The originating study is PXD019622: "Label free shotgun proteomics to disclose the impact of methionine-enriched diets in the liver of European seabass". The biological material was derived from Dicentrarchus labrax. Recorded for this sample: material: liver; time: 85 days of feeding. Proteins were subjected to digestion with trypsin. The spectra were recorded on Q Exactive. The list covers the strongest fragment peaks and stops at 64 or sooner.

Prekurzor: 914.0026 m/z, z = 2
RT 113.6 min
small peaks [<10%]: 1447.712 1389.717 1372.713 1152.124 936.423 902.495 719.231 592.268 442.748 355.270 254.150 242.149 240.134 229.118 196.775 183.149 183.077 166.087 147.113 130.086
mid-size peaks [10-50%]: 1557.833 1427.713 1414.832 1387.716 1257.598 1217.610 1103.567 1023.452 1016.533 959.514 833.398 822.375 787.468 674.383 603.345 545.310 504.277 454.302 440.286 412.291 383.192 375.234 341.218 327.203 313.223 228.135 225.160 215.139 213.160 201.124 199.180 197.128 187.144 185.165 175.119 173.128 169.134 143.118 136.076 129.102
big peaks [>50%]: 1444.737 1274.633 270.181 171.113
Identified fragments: [(143.118, "a2"), (171.113, "b2"), (173.128, "int LS-CO"), (175.119, "y1"), (185.165, "int VI-CO"), (201.124, "int LS"), (213.160, "int VI"), (228.135, "int GIG"), (229.118, "int DI"), (270.181, "b3"), (341.218, "int IGIG"), (375.234, "y3"), (412.291, "a5"), (440.286, "b5"), (504.277, "y4"), (603.345, "y5"), (674.383, "y6"), (787.468, "y7"), (902.495, "y8"), (959.514, "y9"), (1016.533, "y10"), (1103.567, "y11"), (1217.610, "y12"), (1257.598, "y13-NH3"), (1274.633, "y13"), (1387.716, "y14"), (1427.713, "y15-NH3"), (1444.737, "y15"), (1557.833, "y16")]
Call: AVVIGIGNSGGDIAVELSR (confident)
Elemental formula: C78H135N23O27
Mass error: +0.5 ppm
Matched intensity: 64%
Backbone bonds with an ion: 16 of 18
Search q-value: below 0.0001
Species: Dicentrarchus labrax
Measured neutral mass: 1825.991 Da